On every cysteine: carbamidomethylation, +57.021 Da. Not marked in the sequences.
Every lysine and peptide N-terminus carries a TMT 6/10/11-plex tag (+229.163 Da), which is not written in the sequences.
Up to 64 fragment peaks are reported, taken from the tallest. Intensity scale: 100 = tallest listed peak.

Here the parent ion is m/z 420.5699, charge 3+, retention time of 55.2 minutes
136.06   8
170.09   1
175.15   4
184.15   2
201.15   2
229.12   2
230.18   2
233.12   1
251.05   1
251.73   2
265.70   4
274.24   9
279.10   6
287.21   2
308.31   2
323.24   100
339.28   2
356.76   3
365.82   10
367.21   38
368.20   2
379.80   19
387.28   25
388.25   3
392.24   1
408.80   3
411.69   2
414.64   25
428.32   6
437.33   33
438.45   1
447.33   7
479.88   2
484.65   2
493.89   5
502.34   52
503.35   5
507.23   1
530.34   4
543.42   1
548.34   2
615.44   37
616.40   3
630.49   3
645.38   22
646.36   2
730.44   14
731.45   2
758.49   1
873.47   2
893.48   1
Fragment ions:
b3(2+): 323.24
y4 or a2: 502.34
b1: 367.21
y5: 615.44
b5(2+): 437.33
precursor-H2O(3+): 414.64
y3: 387.28
b3: 645.38
b4(2+): 379.80
y6: 730.44
y6(2+): 365.82
y2: 274.24
Imm-Y: 136.06
y7(2+): 447.33
b5-H2O(2+): 428.32
b6(2+): 493.89
y1: 175.15
b2(2+): 265.70
b2: 530.34
y5+i: 616.40
y6-H2O(2+): 356.76
y3+i: 388.25
y5(2+): 308.31
b1+i: 368.20
b3+i: 646.36
y6+i: 731.45
a1: 339.28
b5: 873.47
y4(2+): 251.73
b4: 758.49
y7: 893.48
Possible sequences:
1) HYDLDLVR | 99%
Mods: only the fixed ones; Chemical formula: C54[13C]4H91N14[15N]O16; Calculated mass: 1258.6873 Da; Precursor mass error: +0.5 ppm; Matched intensity: 92%; Protein: N-acylethanolamine-hydrolyzing acid amidase (NAAA, Q02083)

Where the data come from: The biological material was derived from Homo sapiens. The sample: run type: fraction series; strain: Jurkat; material: cells; health: T-cell acute lymphoblastic leukemia cell line; time: 4 hours; tmt channels: vehicle (DMSO) x3, ALV1 1 µM, ALV2 1 µM; fraction: 23. Protease: trypsin. Which instrument and fragmentation? Orbitrap Fusion Lumos and CID. Fragment tolerance: 0.5 m/z.